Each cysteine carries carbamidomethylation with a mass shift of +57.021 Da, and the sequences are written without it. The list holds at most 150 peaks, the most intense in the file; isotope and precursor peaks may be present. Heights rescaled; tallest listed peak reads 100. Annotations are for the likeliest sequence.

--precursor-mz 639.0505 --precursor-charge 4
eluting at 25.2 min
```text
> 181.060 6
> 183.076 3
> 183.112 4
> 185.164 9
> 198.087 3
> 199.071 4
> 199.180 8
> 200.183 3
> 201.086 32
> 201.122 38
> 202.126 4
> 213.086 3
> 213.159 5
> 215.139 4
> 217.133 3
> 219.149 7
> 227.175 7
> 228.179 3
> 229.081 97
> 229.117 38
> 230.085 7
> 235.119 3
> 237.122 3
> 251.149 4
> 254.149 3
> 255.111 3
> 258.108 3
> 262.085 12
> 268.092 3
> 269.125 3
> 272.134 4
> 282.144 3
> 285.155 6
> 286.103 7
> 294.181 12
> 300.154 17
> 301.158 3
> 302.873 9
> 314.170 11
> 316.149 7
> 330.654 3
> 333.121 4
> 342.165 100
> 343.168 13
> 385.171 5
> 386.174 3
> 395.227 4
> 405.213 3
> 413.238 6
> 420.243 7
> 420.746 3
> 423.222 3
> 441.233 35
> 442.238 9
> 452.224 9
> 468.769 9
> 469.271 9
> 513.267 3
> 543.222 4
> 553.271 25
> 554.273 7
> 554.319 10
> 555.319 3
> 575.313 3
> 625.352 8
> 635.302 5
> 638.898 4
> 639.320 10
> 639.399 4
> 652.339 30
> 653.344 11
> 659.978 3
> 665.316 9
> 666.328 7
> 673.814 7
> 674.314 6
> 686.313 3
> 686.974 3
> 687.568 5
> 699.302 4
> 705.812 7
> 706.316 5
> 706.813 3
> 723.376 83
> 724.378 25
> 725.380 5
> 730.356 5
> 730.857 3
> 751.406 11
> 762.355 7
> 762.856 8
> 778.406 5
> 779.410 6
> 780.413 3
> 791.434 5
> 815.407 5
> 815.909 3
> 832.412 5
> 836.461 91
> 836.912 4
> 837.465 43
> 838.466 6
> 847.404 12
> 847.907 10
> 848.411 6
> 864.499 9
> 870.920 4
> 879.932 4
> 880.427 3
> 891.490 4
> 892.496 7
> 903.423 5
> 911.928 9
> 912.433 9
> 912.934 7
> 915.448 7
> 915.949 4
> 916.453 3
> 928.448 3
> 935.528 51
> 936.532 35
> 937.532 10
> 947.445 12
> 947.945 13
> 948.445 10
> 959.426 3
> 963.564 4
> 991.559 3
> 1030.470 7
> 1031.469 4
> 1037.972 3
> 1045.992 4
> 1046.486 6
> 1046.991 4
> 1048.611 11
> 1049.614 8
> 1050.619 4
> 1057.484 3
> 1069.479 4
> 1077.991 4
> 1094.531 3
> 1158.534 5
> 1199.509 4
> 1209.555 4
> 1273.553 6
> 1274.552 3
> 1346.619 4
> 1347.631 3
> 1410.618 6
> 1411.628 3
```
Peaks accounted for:
y2	294.181
y3	423.222
y5	699.302
y7	928.448
y8	1057.484
y9	1158.534
y10	1273.553
y11	1410.618
y11^2+	705.812
y12^2+	762.355
y14^2+	847.404
y15^2+	911.928
y16^2+	947.445
y18^2+	1077.991
b2	229.117
b3	300.154
b5	513.267
y3-H2O	405.213
y5-CH4SO	635.302
y9-CH4SO	1094.531
y10-CH4SO	1209.555
y11-CH4SO	1346.619
y11-CH4SO^2+	673.814
y12-CH4SO^2+	730.356
y14-CH4SO^2+	815.407
y15-CH4SO^2+	879.932
y15-NH3^2+	903.423
y16-CH4SO^2+	915.448
y18-CH4SO^2+	1045.992
y18-NH3^2+	1069.479
b3-H2O	282.144
a2	201.122
a2 isotope	202.126
b3 isotope	301.158
y11-CH4SO^2+ isotope	674.314
y11^2+ isotope	706.316
y11^2+ 2nd isotope	706.813
y12-CH4SO^2+ isotope	730.857
y12^2+ isotope	762.856
y14-CH4SO^2+ isotope	815.909
y14^2+ isotope	847.907
y14^2+ 2nd isotope	848.411
y15-CH4SO^2+ isotope	880.427
y15^2+ isotope	912.433
y15^2+ 2nd isotope	912.934
y16-CH4SO^2+ isotope	915.949
y16-CH4SO^2+ 2nd isotope	916.453
y16^2+ isotope	947.945
y16^2+ 2nd isotope	948.445
y18-CH4SO^2+ isotope	1046.486
y18-CH4SO^2+ 2nd isotope	1046.991
y10 isotope	1274.552
y11-CH4SO isotope	1347.631
y11 isotope	1411.628
Best hit: VEAVNM[Oxidation]AEGIIHDTETKM[Oxidation]EEFK (prob. 0.99)
PTMs: oxidation on M6 and oxidation on M18; Molecular formula: C108H173N27O40S2; Monoisotopic mass: 2552.1775 Da; Mass error: -1.8 ppm; Matched intensity: 25%; Backbone bonds with an ion: 16 of 21; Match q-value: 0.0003; Protein: Stress-70 protein, mitochondrial (Hspa9, P38647); Residues the ladder does not order: V1-E2, G9-I10, T16-K17, M18-E19, F21-K22

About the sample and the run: The biological material was derived from Mus musculus. The sample: genotype: wild type; treatment: anti-MCCA antibody pull-down. The digesting enzyme was trypsin. The measurements used Q Exactive as the mass spectrometer and HCD for fragmentation.